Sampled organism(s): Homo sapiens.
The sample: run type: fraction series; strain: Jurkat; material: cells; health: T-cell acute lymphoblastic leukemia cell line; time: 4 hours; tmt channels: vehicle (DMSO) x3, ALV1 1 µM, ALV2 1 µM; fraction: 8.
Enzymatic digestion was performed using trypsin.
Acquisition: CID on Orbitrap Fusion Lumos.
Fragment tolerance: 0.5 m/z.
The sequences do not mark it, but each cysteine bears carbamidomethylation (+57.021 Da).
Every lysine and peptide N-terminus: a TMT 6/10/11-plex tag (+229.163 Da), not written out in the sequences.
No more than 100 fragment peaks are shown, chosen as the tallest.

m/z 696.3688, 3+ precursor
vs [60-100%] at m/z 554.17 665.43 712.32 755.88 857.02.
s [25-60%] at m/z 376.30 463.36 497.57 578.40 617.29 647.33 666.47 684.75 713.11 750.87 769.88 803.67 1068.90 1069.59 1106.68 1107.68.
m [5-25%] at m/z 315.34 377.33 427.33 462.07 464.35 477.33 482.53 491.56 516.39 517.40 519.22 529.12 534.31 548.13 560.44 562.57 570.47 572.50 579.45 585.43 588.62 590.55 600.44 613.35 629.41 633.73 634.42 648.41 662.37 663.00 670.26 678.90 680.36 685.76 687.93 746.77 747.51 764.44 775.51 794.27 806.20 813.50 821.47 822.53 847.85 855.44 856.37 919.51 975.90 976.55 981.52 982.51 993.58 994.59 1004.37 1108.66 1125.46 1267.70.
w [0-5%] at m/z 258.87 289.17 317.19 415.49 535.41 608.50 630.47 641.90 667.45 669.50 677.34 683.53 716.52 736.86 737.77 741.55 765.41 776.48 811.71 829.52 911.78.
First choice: ILDGM(+15.99)FAICGVSDSK
Probability: 99%
PTMs: oxidation on M5 | Elemental formula: C85[13C]8H153N19[15N]2O28S2 | Monoisotopic mass: 2086.0844 Da | Precursor error: +0.1 ppm | Explained intensity: 44% | Backbone bonds with an ion: 9 of 14 | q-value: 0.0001
Identified fragments: y1 = 376.30 | y2 = 463.36 | y3 = 578.40 | y4 = 665.43 | y5 = 764.44 | y6 = 821.47 | y7 = 981.52 | y7^2 = 491.56 | b5 = 775.51 | b7 = 993.58 | b7^2 = 497.57 | b8 = 1106.68 | b8^2 = 554.17 | b10^2 = 662.37 | b11^2 = 712.32 | b12^2 = 755.88 | y3-18 = 560.44 | a1 = 315.34 | a4 = 600.44 | y1+i = 377.33 | y2+i = 464.35 | y3+i = 579.45 | y4+i = 666.47 | b5+i = 776.48 | y6+i = 822.53